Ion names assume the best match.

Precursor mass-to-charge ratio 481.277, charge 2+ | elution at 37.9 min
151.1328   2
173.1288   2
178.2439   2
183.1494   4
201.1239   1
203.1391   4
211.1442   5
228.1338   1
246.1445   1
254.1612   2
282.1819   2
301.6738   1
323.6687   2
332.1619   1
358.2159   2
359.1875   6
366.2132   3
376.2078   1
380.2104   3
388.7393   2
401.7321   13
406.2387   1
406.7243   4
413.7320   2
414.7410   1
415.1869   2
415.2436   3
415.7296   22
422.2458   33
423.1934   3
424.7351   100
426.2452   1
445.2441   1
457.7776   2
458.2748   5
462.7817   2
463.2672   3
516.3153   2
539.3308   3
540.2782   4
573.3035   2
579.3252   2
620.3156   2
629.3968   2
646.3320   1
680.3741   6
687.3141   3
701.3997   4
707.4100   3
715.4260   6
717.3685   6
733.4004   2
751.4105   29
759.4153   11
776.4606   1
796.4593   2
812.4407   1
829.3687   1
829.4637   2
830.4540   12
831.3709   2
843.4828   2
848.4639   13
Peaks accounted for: 203.14 y2 | 579.33 y5 | 680.37 y6 | 751.41 y7 | 376.21 y7++ | 848.46 y8 | 424.74 y8++ | 211.14 b2 | 282.18 b3 | 539.33 b5 | 759.42 b7 | 380.21 b7++ | 830.45 b8 | 415.73 b8++ | 733.40 y7-H2O | 812.44 b8-H2O | 406.72 b8-H2O++ | 183.15 a2 | 426.25 int PATR | 646.33 int PATRGY
Interpretation: LPATRGYAL (very strong)
Elemental formula: C44H72N12O12 | Monoisotopic mass: 960.5393 Da | Intensity explained: 62% | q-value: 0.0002 | Order not fixed by the main ion series: G6-Y7

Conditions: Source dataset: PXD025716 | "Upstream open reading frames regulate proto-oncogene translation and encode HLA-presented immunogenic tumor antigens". The sample is from Homo sapiens. Recorded for this sample: material: CD34-enriched hematopoietic progenitor cells from mobilized blood; clinical group: benign (no hematological malignancy); extract: HLA class I peptides (W6/32 immunoaffinity); method: nano-LC-MS/MS, Orbitrap Fusion Lumos, CID, positive. No protease step here; the peptides were measured undigested. Fragmented using CID.